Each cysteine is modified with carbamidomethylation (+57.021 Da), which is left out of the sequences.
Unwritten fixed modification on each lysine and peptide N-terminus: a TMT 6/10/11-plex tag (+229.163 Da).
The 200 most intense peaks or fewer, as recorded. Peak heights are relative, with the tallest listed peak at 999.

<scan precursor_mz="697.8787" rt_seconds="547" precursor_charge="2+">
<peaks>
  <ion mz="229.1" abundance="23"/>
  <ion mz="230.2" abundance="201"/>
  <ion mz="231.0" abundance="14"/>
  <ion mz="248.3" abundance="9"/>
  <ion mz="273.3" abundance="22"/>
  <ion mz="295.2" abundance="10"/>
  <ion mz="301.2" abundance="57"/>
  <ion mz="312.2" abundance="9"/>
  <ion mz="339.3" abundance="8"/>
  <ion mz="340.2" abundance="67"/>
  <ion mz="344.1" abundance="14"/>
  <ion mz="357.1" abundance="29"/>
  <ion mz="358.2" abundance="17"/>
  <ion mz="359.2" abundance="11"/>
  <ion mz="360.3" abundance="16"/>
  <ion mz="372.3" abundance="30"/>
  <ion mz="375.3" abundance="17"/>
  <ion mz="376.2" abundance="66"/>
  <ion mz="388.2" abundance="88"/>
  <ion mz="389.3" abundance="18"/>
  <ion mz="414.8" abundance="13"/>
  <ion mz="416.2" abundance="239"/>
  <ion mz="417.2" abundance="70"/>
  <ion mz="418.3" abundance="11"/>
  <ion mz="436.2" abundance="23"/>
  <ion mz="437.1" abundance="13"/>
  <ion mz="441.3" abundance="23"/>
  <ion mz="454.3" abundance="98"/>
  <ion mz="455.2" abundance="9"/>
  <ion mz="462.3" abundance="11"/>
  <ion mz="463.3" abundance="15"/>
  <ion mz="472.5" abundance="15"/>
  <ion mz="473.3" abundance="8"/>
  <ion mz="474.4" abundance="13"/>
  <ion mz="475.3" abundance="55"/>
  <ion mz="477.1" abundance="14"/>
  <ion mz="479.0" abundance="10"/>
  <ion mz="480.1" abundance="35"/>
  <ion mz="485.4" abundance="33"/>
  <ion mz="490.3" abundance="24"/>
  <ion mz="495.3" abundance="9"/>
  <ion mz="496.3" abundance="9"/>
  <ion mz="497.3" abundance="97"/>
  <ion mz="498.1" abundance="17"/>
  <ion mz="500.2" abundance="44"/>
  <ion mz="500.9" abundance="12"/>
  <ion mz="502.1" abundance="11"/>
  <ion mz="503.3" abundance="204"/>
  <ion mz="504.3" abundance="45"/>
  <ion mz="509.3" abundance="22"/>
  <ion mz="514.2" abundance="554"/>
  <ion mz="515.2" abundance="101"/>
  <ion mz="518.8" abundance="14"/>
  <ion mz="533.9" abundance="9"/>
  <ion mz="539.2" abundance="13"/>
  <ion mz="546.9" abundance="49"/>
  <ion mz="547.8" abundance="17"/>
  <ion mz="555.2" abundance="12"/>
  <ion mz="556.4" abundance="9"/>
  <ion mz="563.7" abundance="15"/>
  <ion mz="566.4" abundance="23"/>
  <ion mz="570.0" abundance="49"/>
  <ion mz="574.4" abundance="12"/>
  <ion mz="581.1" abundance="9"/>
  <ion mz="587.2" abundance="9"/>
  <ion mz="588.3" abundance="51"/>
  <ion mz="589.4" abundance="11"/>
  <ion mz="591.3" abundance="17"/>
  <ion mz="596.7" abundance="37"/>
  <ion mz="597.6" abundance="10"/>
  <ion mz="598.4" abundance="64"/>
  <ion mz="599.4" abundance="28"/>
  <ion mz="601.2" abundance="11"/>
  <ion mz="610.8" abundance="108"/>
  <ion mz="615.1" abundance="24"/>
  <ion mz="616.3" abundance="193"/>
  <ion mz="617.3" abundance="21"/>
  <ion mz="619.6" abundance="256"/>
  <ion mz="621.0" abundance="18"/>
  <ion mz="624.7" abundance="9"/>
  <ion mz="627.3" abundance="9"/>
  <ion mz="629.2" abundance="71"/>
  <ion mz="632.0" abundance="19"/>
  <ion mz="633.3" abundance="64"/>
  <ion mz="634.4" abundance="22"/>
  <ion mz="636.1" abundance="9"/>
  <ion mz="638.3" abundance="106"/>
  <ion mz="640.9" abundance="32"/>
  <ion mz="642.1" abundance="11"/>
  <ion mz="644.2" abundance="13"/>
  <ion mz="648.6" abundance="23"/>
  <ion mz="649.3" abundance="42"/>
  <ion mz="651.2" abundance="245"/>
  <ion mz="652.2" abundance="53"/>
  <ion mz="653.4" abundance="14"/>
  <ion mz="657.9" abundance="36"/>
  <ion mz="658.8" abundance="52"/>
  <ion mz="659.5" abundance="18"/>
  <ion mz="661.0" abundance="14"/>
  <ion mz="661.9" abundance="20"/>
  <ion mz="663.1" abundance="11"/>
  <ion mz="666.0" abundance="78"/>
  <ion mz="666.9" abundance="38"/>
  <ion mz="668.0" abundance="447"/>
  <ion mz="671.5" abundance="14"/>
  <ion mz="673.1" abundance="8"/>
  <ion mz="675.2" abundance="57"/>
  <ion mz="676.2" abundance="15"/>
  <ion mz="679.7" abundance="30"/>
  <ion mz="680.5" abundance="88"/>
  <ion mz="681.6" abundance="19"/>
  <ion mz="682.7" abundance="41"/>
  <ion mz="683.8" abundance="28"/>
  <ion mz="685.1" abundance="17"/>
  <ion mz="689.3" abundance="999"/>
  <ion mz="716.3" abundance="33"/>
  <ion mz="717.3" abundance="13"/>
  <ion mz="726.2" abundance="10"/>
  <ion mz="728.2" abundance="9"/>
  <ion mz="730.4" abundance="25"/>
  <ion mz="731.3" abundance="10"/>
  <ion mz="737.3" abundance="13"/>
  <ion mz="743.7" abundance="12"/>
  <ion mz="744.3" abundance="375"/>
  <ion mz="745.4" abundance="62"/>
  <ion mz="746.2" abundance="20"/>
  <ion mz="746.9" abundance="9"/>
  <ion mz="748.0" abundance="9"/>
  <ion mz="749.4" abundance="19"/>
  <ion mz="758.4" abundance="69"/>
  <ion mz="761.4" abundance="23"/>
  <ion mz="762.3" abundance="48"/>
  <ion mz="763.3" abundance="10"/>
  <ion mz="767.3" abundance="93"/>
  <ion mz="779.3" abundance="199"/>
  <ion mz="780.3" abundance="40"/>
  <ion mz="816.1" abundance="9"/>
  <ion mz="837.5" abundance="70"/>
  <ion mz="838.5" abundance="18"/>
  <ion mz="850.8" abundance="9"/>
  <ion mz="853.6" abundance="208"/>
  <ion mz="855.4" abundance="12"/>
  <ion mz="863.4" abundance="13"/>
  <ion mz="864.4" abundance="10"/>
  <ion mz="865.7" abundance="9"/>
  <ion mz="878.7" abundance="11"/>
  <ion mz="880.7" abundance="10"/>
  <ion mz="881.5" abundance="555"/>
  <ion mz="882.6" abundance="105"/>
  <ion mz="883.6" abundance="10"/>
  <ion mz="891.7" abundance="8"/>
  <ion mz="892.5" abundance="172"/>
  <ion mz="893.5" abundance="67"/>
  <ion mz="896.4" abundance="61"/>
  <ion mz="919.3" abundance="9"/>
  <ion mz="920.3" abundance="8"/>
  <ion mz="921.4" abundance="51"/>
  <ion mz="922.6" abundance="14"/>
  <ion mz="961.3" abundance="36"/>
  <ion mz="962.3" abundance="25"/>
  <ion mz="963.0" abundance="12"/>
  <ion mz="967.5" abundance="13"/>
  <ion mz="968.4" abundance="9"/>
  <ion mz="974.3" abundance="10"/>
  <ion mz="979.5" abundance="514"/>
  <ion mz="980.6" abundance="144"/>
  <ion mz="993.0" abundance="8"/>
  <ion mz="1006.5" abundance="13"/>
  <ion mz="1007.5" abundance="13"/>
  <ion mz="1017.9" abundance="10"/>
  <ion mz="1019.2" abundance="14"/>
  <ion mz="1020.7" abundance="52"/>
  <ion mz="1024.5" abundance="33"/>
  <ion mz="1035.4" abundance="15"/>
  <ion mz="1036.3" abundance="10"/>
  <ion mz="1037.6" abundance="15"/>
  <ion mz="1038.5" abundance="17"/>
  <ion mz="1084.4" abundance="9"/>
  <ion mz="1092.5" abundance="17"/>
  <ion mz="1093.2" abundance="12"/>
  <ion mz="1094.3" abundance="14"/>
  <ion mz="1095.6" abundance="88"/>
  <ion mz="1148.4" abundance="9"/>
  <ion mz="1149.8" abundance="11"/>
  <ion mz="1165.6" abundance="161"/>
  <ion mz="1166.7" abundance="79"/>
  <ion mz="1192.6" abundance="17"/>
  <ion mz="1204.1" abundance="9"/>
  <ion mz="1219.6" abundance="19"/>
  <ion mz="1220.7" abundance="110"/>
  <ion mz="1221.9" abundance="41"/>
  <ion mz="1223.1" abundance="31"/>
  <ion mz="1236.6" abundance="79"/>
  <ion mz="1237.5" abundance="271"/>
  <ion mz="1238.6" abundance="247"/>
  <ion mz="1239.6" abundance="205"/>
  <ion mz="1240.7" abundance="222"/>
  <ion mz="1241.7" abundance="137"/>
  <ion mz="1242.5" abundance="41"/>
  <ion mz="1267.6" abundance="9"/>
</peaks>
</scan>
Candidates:
1) WSIQHPGGQR | high
Modified residues: only the fixed ones | Mass error: +0.8 ppm | Matched intensity: 48% | Backbone bonds with an ion: 7 of 9 | Organism: Homo sapiens | Residues whose order the peaks leave open: G7-Q9
Identified fragments:
y4: 417.2
y5: 514.2
y6: 651.2
y7: 779.3
y8: 892.5
y9: 979.5
b1: 416.2
b2: 503.3
b3: 616.3
b4: 744.3
b5: 881.5
b9: 1220.7
b9²⁺: 610.8
y5-NH3: 497.3
y7-H2O: 761.4
b3-H2O: 598.4
a1: 388.2
a2: 475.3
a3: 588.3
prec-H2O²⁺: 689.3
y4 iso1: 418.3
y5-NH3 iso1: 498.1
b2 iso1: 504.3
y5 iso1: 515.2
b3-H2O iso1: 599.4
b3 iso1: 617.3
y6 iso1: 652.2
b4 iso1: 745.4
y7 iso1: 780.3
b5 iso1: 882.6
y8 iso1: 893.5
y9 iso1: 980.6

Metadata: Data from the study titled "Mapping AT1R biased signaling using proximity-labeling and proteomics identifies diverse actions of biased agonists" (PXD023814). Source organism: Homo sapiens. The sample: material: cells (streptavidin-enriched proximity-labeled proteins); genotype: doxycycline-inducible AT1R-APEX overexpression; extract: biotin-streptavidin enrichment; method: TMT multiplexed labeling, Orbitrap. enzyme=trypsin. Fragmentation used: CID. Fragment m/z values are accurate only to about 0.5.